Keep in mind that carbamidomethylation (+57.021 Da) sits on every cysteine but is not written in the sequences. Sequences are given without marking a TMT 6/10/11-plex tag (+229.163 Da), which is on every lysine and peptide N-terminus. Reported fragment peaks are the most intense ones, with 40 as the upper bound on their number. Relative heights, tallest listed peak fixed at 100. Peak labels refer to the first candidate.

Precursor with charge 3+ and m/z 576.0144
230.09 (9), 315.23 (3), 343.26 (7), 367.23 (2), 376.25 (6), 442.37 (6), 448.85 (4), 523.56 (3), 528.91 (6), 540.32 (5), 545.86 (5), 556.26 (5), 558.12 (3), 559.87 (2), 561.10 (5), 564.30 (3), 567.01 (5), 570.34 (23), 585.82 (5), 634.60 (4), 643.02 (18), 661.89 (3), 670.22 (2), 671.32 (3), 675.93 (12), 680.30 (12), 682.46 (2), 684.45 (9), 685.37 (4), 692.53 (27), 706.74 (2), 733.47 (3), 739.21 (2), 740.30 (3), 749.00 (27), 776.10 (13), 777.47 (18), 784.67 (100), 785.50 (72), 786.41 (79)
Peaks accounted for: 315.23 a1, 343.26 b1, 376.25 y1, 442.37 b2, 528.91 y4(2+), 556.26 b3, 570.34 prec-18(3+), 585.82 y5(2+), 643.02 y6(2+), 675.93 b7(2+), 692.53 y7(2+), 733.47 y2
Proposed sequence: LVNNCYKK
Confidence: secure, 99%
Not ruled out: none
PTMs: only the fixed ones
Chemical formula: C69[13C]12H135N16[15N]3O19S
Intensity explained: 23%
From protein: Mitochondrial import inner membrane translocase subunit TIM10 (TIM10, P87108)
Position in protein: 36-43
Taxon: Saccharomyces cerevisiae
Observed mass: 1725.021 Da

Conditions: Sample source (organism): Saccharomyces cerevisiae. Yeast proteome changes during the heat shock response were quantified with TMT 2-plex labelling to assess the precision of peptide-level quantitation using multinotch MS3. Each labelled mix combines two conditions, was fractionated by basic-pH reversed-phase chromatography, and was analysed as a series of fractions; three such experiments were run. Reduction (TCEP), alkylation (iodoacetamide), chloroform-methanol cleanup, trypsin digestion, Sep-Pak desalting, TMT 2-plex labelling, basic-pH C18 fractionation into super-fractions, nano-LC C18 on Orbitrap Fusion/Lumos with CID MS2 ion trap and SPS-HCD MS3 (multinotch). The sample: run type: fraction series; method: TMT 2-plex, multinotch SPS-MS3, Orbitrap Fusion; fraction: fraction 6. MS2 resolution: low (0.5 m/z tolerance).